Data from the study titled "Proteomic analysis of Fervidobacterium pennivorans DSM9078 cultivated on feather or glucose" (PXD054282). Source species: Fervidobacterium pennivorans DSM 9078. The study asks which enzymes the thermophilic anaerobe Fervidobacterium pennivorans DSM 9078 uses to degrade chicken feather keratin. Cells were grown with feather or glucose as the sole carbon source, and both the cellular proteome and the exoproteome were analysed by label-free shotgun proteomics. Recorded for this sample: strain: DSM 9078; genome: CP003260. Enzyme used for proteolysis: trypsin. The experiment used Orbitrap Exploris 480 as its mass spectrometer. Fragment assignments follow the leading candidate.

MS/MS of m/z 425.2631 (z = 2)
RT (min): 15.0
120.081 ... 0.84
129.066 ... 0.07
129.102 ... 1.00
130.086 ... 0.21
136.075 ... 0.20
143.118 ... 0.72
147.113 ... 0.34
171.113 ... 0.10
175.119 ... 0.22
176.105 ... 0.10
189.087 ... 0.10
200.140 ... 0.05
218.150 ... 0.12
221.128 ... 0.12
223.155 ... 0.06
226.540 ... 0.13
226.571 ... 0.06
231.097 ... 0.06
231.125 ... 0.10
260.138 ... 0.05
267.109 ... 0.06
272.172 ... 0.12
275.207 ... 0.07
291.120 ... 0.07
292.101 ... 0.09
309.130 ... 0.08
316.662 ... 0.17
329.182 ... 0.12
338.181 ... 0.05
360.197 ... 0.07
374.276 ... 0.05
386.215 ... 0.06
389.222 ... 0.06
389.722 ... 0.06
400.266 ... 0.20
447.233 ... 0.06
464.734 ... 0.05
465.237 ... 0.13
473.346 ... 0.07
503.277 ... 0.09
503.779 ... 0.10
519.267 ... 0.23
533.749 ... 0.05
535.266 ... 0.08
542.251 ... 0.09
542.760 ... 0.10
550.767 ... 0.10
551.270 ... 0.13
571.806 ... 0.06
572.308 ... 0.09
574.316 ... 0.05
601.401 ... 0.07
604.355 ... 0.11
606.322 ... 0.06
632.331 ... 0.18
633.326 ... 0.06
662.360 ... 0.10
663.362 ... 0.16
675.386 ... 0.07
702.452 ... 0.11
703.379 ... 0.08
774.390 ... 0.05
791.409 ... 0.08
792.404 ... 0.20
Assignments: {"y1+": 147.113, "y2+": 275.207, "y3+": 374.276, "y4+": 473.346, "y5+": 601.401, "y6+": 702.452, "y1-H2O+": 129.102, "y1-NH3+": 130.086, "a2+": 221.128, "internal TQV": 329.182, "imm(F)": 120.081}
First choice: FTQVVKK
Assignment confidence: 0.99
Mods: none
Precursor error: -0.4 ppm
Source protein: Purine nucleoside phosphorylase (Ferpe_0787, H9UBL1)
Residues: 255-261
Taxon: Fervidobacterium pennivorans
Neutral mass: 848.512 Da
Order not shown by the fragments: none